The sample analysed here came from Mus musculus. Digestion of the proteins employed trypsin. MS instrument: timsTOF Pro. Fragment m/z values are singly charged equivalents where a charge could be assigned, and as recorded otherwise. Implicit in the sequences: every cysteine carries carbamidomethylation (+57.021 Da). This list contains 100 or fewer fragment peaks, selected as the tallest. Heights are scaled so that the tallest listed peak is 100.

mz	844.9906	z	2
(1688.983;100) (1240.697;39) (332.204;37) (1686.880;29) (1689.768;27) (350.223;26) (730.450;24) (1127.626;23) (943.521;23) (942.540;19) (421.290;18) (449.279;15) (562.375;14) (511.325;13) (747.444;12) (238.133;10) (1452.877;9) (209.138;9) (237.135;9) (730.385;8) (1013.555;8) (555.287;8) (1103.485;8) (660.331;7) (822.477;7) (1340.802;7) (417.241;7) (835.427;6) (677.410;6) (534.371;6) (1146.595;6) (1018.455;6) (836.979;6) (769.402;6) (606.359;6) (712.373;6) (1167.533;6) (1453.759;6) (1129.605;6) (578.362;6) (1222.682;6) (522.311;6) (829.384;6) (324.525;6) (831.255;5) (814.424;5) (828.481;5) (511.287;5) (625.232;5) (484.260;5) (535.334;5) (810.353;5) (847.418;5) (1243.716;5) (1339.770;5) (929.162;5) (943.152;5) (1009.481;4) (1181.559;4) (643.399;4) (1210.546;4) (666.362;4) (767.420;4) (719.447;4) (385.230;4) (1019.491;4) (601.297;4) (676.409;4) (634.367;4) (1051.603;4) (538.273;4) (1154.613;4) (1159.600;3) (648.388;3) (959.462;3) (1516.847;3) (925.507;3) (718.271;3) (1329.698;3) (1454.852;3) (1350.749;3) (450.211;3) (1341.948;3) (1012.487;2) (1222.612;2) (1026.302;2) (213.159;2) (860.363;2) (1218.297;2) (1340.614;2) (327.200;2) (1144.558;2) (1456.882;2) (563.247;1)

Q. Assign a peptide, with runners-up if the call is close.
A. HVIVLNAPDTVLIER (prob. 0.99)

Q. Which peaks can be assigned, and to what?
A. 209.14 a2 | 237.14 b2 | 332.20 b3-H2O | 350.22 b3 | 417.24 y3 | 449.28 b4 | 562.38 b5 | 676.41 b6 | 730.45 y6 | 747.44 b7 | 925.51 y8-NH3 | 942.54 y8 | 1013.56 y9 | 1127.63 y10 | 1222.68 y11-H2O | 1240.70 y11 | 1339.77 y12 | 1452.88 y13 | 1688.98 precursor

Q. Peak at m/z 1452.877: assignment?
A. mz=1452.877; ion=y13; description=the last 13 residues (IVLNAPDTVLIER), charge 1+

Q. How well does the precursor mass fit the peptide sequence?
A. The error is +2.7 ppm relative to the theoretical m/z of 844.9883.

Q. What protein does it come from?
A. Adenylate kinase 8 (Ak8, Q32M07), residues 160 to 174.

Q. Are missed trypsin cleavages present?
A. Count: 0.